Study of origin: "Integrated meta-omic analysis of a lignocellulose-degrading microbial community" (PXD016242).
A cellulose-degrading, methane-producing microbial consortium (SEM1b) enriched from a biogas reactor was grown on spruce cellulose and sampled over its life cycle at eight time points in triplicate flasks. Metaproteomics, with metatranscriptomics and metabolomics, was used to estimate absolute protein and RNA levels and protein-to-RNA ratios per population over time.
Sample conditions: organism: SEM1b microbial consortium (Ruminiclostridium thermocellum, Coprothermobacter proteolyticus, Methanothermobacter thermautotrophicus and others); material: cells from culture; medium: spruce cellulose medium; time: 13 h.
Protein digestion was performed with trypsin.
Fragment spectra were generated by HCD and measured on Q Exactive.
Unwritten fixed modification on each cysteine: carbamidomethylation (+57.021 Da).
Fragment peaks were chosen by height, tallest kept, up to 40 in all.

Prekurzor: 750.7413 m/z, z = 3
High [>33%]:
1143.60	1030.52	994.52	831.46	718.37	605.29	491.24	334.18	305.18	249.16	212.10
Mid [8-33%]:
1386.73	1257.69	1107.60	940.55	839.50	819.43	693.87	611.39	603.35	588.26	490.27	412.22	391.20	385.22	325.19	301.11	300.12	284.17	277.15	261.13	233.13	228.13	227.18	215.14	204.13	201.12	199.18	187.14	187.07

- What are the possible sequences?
  IGYLGVESPNLIYLINGETGK (prob. 99%)

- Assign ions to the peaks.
  187.07 int(GE)
199.18 int(LI-CO)
204.13 y2
212.10 int(PN)
227.18 int(LI)
228.13 int(NL)
249.16 int(YL-CO)
277.15 int(YL)
301.11 int(NGE)
305.18 y3
325.19 int(PNL)
334.18 b3
391.20 int(GYLG)
412.22 int(SPNL)
491.24 y5
588.26 y6-NH3
603.35 b6
605.29 y6
718.37 y7
819.43 b8
831.46 y8
994.52 y9
1030.52 b10
1107.60 y10
1143.60 b11
Probably mixed in: SGTDMLM(ox)IPSDFTDILLTHK, 3+, precursor 751.04. Ions: y2 284.17, y3 385.22, y5 611.39, y7 839.50, y8 940.55, y12 1386.73